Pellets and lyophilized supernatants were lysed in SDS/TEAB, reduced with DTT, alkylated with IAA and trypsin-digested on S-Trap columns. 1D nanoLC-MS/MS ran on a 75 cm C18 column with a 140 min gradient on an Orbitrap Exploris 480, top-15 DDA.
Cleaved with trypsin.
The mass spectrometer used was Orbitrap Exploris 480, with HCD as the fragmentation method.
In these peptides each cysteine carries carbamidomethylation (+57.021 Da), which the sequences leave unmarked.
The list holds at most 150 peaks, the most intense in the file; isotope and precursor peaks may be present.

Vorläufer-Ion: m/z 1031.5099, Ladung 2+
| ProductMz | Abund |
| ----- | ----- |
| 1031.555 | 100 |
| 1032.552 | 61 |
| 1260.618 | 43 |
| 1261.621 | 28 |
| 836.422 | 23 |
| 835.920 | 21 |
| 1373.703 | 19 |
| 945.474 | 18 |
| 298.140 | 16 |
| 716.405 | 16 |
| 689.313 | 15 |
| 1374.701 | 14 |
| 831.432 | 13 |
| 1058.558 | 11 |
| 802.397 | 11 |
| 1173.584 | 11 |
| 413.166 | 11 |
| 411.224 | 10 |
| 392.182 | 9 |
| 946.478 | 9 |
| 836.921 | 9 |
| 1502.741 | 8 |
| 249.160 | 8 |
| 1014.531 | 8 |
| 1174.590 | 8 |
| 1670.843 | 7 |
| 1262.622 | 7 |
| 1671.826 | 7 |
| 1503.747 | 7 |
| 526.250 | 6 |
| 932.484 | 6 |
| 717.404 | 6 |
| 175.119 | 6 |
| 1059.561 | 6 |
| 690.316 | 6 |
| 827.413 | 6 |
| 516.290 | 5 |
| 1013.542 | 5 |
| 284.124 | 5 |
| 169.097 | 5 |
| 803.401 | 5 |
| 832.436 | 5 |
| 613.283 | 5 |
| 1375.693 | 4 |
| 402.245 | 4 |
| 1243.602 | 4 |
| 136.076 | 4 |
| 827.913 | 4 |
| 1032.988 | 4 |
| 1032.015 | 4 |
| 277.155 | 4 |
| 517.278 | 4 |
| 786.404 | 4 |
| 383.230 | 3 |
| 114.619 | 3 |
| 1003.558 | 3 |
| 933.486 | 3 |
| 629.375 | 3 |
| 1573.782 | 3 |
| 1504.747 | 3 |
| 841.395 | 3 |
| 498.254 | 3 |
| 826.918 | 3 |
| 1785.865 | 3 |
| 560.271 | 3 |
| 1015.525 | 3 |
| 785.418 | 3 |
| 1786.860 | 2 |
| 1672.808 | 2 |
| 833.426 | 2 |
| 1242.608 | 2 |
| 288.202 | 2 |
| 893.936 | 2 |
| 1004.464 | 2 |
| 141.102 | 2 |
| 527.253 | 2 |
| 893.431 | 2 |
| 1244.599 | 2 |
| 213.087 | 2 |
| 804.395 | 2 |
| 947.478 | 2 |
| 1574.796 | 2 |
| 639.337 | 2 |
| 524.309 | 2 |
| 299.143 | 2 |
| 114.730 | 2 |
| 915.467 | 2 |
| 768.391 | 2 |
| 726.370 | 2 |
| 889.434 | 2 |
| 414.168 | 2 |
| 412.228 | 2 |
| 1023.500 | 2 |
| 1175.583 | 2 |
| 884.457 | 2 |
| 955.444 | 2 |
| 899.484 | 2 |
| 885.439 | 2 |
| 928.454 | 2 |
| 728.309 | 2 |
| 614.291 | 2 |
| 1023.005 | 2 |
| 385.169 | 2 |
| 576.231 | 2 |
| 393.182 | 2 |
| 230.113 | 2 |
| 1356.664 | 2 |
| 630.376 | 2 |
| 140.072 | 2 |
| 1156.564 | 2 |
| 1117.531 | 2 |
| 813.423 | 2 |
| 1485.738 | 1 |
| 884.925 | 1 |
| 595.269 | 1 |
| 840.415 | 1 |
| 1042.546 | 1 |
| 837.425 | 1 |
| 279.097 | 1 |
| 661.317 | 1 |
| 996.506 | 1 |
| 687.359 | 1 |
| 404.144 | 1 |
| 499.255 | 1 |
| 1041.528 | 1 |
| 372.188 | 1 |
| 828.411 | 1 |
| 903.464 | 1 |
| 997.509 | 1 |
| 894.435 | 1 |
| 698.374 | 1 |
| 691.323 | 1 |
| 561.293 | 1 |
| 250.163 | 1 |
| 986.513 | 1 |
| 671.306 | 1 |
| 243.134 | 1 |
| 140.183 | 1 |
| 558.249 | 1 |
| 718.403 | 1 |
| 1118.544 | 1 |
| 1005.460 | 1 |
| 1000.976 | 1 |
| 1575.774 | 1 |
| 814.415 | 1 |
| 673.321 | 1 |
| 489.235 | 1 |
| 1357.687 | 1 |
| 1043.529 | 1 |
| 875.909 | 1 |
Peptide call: LYDPAEISDLNN(+0.98)SINNLR, probability 0.99
Error: +1.8 ppm | Matched intensity: 64% | Cleavages seen: 16 of 17 | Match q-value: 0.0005 | Precursor neutral mass: 2061.005 Da | Stretches of unproven order: L1-Y2
Identified fragments:
y1 175.119
y2 288.202
y3 402.245
y4 516.290
y5 629.375
y6 716.405
y7 831.432
y8 945.474
y9 1058.558
y10 1173.584
y11 1260.618
y12 1373.703
y12++ 687.359
y13 1502.741
y14 1573.782
y15 1670.843
y15++ 835.920
y16 1785.865
y16++ 893.431
b2 277.155
b3 392.182
b4 489.235
b5 560.271
b6 689.313
b7 802.397
b8 889.434
b9 1004.464
b10 1117.531
y7-H2O 813.423
y8-NH3 928.454
y9-NH3 1041.528
y10-NH3 1156.564
y11-H2O 1242.608
y11-NH3 1243.602
y12-NH3 1356.664
y15-H2O++ 826.918
y15-NH3++ 827.413
y16-NH3++ 884.925
b6-H2O 671.306
a2 249.160
a6 661.317
internal-PA-CO 141.102
internal-PA 169.097
internal-DP 213.087
internal-EI 243.134
internal-YD 279.097
internal-DPA 284.124
internal-PAE 298.140
internal-PAEI 411.224
internal-DPAE 413.166
internal-PAEIS 498.254
internal-PAEISD 613.283
imm Y 136.076
a2 13C 250.163
internal-PAE 13C 299.143
b3 13C 393.182
internal-PAEI 13C 412.228
internal-DPAE 13C 414.168
internal-PAEIS 13C 499.255
internal-PAEISD 13C 614.291
y5 13C 630.376
b6 13C 690.316
b6 13C2 691.323
y6 13C 717.404
y6 13C2 718.403
b7 13C 803.401
y15-NH3++ 13C 827.913
y15-NH3++ 13C2 828.411
y7 13C 832.436
y15++ 13C 836.422
y15++ 13C2 836.921
y15++ 13C3 837.425
y16++ 13C 893.936
y16++ 13C2 894.435
y8 13C 946.478
y8 13C2 947.478
b9 13C 1005.460
y9 13C 1059.561
y10 13C 1174.590
y10 13C2 1175.583
y11-NH3 13C 1244.599
y11 13C 1261.621
y11 13C2 1262.622
y12 13C 1374.701
y12 13C2 1375.693
y13 13C 1503.747
y13 13C2 1504.747
y14 13C 1574.796
y16 13C 1786.860